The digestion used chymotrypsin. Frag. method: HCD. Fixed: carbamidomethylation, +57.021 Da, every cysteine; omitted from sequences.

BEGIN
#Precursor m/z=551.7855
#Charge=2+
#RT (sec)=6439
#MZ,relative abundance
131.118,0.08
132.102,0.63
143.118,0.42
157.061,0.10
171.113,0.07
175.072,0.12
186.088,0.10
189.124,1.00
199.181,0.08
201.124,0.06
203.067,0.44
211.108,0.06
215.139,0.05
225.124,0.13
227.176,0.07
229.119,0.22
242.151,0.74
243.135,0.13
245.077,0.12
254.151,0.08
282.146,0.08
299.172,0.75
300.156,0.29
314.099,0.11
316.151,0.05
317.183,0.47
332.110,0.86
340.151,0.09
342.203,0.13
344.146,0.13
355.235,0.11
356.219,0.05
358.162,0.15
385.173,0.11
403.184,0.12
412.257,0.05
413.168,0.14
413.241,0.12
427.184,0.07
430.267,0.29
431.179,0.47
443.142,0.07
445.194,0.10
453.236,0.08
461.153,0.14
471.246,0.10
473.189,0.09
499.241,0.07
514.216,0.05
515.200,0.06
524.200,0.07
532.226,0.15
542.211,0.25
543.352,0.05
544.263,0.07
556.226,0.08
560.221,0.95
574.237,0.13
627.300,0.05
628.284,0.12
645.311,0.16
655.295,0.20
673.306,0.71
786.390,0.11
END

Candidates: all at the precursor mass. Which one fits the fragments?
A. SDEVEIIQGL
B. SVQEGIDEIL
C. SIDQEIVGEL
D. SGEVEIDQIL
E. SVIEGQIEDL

A (SDEVEIIQGL).

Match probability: 0.99
Explained peaks: 132.10 y1, 171.11 y2-H2O, 175.07 a2, 186.09 int(QG), 189.12 y2, 199.18 int(II-CO), 201.12 int(EV-CO), 203.07 b2, 211.11 int(EV-H2O), 215.14 int(EI-CO), 225.12 int(EI-H2O), 227.18 int(II), 229.12 int(EV), 242.15 int(IQ), 243.14 int(EI), 245.08 int(DE), 299.17 y3-H2O, 300.16 y3-NH3, 314.10 b3-H2O, 317.18 y3, 332.11 b3, 340.15 int(EVE-H2O), 342.20 int(VEI), 344.15 int(DEV), 355.24 int(IIQ), 356.22 int(EII), 358.16 int(EVE), 403.18 a4, 412.26 y4-H2O, 413.17 b4-H2O, 413.24 y4-NH3, 430.27 y4, 431.18 b4, 471.25 int(EVEI), 473.19 int(DEVE), 532.23 a5, 542.21 b5-H2O, 543.35 y5, 560.22 b5, 645.31 a6, 655.30 b6-H2O, 673.31 b6, 786.39 b7